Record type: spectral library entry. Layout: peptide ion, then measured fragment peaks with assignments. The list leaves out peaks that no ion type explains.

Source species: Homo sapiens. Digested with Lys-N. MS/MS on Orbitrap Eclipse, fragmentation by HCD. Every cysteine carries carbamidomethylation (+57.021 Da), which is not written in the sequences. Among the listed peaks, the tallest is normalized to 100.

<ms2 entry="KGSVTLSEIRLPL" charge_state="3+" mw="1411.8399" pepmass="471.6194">
<productMz>217.0820 229.1541 372.2212 455.2618 473.2704 498.3378 536.3120 536.8093 586.3545 592.8506 611.4221 740.4673 827.4945</productMz>
<int>22 53 22 47 41 36 37 40 27 34 100 48 70</int>
<ann>"int(SE)" "y_2" "b_4" "b_5-H2O" "b_5" "y_4" "b_10²⁺" "b_10²⁺+i" "b_6" "b_11²⁺" "y_5" "y_6" "y_7"</ann>
</ms2>
Conf.: very strong

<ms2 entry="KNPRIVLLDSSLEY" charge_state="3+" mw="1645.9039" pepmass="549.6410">
<productMz>136.0753 182.0807 293.1118 525.3281 559.8404 568.8379 603.3501 612.3558 668.9080 708.4554 821.5327 1049.6428 1205.7031 1223.7166</productMz>
<int>76 100 39 21 18 8 39 25 8 10 14 8 19 16</int>
<ann>"imm. Y" "y_1" "y_2-H2O" "b_9²⁺" "b_10-H2O²⁺" "b_10²⁺" "b_11-H2O²⁺" "b_11²⁺" "b_12²⁺" "b_6" "b_7" "b_9" "b_11-H2O" "b_11"</ann>
</ms2>
Conf.: very strong